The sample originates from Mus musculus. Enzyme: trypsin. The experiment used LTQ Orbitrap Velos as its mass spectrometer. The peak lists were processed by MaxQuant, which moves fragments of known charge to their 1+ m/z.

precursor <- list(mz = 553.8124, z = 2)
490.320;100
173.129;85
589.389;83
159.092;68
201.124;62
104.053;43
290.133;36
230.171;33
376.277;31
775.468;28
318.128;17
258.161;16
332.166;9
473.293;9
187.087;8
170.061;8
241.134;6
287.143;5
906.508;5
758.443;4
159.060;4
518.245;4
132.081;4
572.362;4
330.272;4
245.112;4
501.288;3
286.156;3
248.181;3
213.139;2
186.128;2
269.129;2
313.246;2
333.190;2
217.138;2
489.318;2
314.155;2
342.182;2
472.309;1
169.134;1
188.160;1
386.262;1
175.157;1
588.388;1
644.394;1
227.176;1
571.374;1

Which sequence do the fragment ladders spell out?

A precursor at m/z 553.8124 with charge 2+ means a neutral mass of 1105.610 Da.

y fragments, read from the C-terminus, starting with one water and one proton (19.018):
y1 376.277: +357.259 = K(+229.16)
y2 490.320: +114.043 = N
y3 589.389: +99.069 = V
y4 775.468: +186.079 = W
y5 906.508: +131.040 = M
Spacing between the final y ion and MH+: 200.11 = a gap that fits L/I + S, or T + V (order open)

b-ion series, N-terminus onward, starting at 1.007 (a proton):
b2 201.124: +200.117 = a gap that fits L/I + S, or T + V (order open)
b3 332.166: +131.042 = M
b4 518.245: +186.079 = W
From the final b ion to the full peptide (MH+, water subtracted): 570.36 = an unassigned stretch

Putting the steps together: {200.117}MWVNK[TMT6plex]. This is not a full sequence.

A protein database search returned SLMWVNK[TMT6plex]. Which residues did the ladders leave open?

Gap 200.117 -> SL (200.116)
Peptide mass: 1105.616 Da (calculated).

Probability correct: 98%
Fragment annotation: 490.320 is y2, 173.129 is a2, 589.389 is y3, 159.092 is imm(W), 201.124 is b2, 104.053 is imm(M), 290.133 is internal-MW-CO, 230.171 is tag ion, 376.277 is y1, 775.468 is y4, 318.128 is internal-MW, 258.161 is internal-WV-CO, 332.166 is b3, 473.293 is y2-NH3, 906.508 is y5, 758.443 is y4-NH3, 518.245 is b4, 572.362 is y3-NH3, 286.156 is internal-WV, 314.155 is b3-H2O, 472.309 is y2-H2O, 571.374 is y3-H2O